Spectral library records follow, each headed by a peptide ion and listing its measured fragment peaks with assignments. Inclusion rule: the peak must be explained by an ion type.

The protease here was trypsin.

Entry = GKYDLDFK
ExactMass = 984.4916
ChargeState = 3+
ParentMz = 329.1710
120.081 305 = imm F
129.102 999 = y1-H2O
130.085 316 = y1-NH3
136.076 342 = imm Y
147.110 572 = y1
186.126 295 = b2
232.610 30 = b4++
235.108 208 = internal DF-CO
263.104 21 = internal DF
294.181 615 = y2
319.162 71 = y5++
331.176 120 = b3-H2O
349.186 92 = b3
391.196 77 = y3-H2O
407.193 38 = internal KYD
409.208 328 = y3
446.202 46 = b4-H2O
464.215 488 = b4
$$$$
Match probability: 0.99

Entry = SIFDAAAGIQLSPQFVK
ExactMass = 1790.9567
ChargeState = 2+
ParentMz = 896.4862
120.081 609 = imm F
173.127 499 = a2
187.071 146 = internal DA
334.140 265 = internal FDA
393.251 134 = y3
463.219 119 = b4
472.257 150 = internal PQFV
516.243 225 = b5-H2O
587.289 212 = b6-H2O
618.362 999 = y5
705.394 567 = y6
715.334 460 = b8-H2O
818.480 347 = y7
929.508 259 = y8-NH3
946.537 486 = y8
1059.620 220 = y9
1116.640 933 = y10
1187.680 809 = y11
1329.752 190 = y13
1444.777 149 = y14
$$$$
Match probability: 0.99

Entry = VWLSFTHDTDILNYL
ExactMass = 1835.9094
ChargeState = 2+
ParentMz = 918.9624
110.071 48 = imm H
120.080 158 = imm F
136.075 826 = imm Y
159.092 136 = imm W
250.119 330 = internal NY-CO
258.161 191 = a2
278.112 125 = internal NY
286.155 400 = b2
295.165 297 = y2
399.241 51 = b3
409.211 40 = y3
469.171 45 = internal HDTD
601.777 144 = b10++
658.320 36 = b11++
843.448 42 = a7
871.445 74 = b7
986.472 135 = b8
1069.507 34 = b9-H2O
1087.521 102 = b9
1184.537 81 = b10-H2O
1202.548 999 = b10
1287.638 226 = a11
1315.631 688 = b11
1420.677 71 = y12-H2O
1428.717 270 = b12
1542.760 230 = b13
$$$$
Match probability: 0.90
Competing matches: VWLSFTHDTDIINYL - 0.10